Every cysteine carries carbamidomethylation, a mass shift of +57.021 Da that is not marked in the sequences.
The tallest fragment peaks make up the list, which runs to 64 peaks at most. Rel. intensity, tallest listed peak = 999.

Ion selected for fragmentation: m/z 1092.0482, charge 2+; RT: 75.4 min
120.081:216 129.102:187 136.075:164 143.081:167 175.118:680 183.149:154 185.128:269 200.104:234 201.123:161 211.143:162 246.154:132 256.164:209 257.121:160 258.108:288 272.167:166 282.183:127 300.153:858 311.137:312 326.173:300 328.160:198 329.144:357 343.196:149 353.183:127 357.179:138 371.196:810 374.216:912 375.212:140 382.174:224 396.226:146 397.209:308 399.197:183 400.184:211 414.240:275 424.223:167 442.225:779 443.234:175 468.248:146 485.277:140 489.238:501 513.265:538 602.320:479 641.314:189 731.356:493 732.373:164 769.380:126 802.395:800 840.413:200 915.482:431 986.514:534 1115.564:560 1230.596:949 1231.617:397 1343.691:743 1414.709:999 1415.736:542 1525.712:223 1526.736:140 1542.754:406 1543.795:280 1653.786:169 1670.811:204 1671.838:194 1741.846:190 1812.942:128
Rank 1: ADLAAAQQALDEALAEIDQAR
Estimated confidence: very high, 99%
Modifications: none
Calculated monoisotopic mass: 2182.0866 Da
Share of listed intensity explained: 70%
Bonds covered: 18 of 20
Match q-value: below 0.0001
From protein: Uncharacterized protein Rv2229c (Rv2229c, P9WLH3)
Position in protein: 143-163
Species: Mycobacterium tuberculosis
Peak annotations:
120.081 216 none
129.102 187 none
136.075 164 none
143.081 167 internal AA
175.118 680 y1
183.149 154 none
185.128 269 internal LA
200.104 234 none
201.123 161 none
211.143 162 none
246.154 132 y2
256.164 209 internal LAA
257.121 160 internal QQ
258.108 288 none
272.167 166 none
282.183 127 none
300.153 858 b3
311.137 312 none
326.173 300 none
328.160 198 internal AQQ
329.144 357 none
343.196 149 a4
353.183 127 b4-H2O
357.179 138 y3-NH3
371.196 810 b4
374.216 912 y3
375.212 140 none
382.174 224 none
396.226 146 none
397.209 308 none
399.197 183 internal AAQQ
400.184 211 none
414.240 275 none
424.223 167 b5-H2O
442.225 779 b5
443.234 175 none
468.248 146 none
485.277 140 none
489.238 501 y4
513.265 538 b6
602.320 479 y5
641.314 189 b7
731.356 493 y6
732.373 164 none
769.380 126 b8
802.395 800 y7
840.413 200 b9
915.482 431 y8
986.514 534 y9
1115.564 560 y10
1230.596 949 y11
1231.617 397 none
1343.691 743 y12
1414.709 999 y13
1415.736 542 none
1525.712 223 y14-NH3
1526.736 140 none
1542.754 406 y14
1543.795 280 none
1653.786 169 y15-NH3
1670.811 204 y15
1671.838 194 none
1741.846 190 y16
1812.942 128 y17

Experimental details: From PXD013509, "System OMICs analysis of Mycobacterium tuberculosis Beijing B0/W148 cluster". Sample source (organism): Mycobacterium tuberculosis. Cells grown statically in Middlebrook 7H9 with OADC, bead-beating lysis, SDS/DTT, 1D SDS-PAGE, in-gel trypsin digestion (fractionated or total load), C18 cleanup; nano-LC C18 with Q Exactive HF, data-dependent top-25 HCD. Sample conditions: material: cells; medium: Middlebrook 7H9 with OADC; extract: whole-cell lysate, in-gel trypsin digest. Protease for the digest: trypsin.